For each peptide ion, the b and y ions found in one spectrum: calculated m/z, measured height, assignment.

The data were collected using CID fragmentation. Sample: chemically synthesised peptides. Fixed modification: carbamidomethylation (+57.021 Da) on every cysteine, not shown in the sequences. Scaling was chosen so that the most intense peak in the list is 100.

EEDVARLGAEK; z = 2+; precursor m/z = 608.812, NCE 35
374.1194 8% = b3
404.2140 15% = y4
422.2560 100% = y8(2+)
479.7694 85% = y9(2+)
517.2980 23% = y5
535.7593 15% = b10(2+)
544.2249 54% = b5
673.3992 23% = y6
700.3260 23% = b6
744.4363 62% = y7
813.4101 15% = b7
843.5047 31% = y8
870.4316 15% = b8
941.4687 31% = b9
958.5316 38% = y9
1070.5112 69% = b10

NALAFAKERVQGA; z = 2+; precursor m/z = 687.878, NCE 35
275.1350 1% = y3
299.1714 5% = b3
358.7081 1% = b7(2+)
370.2085 3% = b4
429.7432 4% = y8(2+)
501.2800 4% = b9(2+)
503.2774 4% = y9(2+)
517.2769 3% = b5
530.3045 7% = y5
538.7960 8% = y10(2+)
550.8142 5% = b10(2+)
588.3140 5% = b6
595.3380 18% = y11(2+)
614.8435 11% = b11(2+)
630.8566 12% = y12(2+)
643.3542 100% = b12(2+)
659.3471 30% = y6
716.4090 2% = b7
787.4421 11% = y7
845.4516 4% = b8
858.4792 15% = y8
1001.5527 5% = b9
1005.5476 12% = y9
1076.5847 9% = y10
1100.6211 4% = b10
1189.6688 4% = y11

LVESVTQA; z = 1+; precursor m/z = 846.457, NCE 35
319.1612 10% = y3
342.2024 5% = b3
418.2296 3% = y4
429.2344 11% = b4
505.2617 15% = y5
528.3028 45% = b5
629.3505 40% = b6
634.3043 21% = y6
757.4091 100% = b7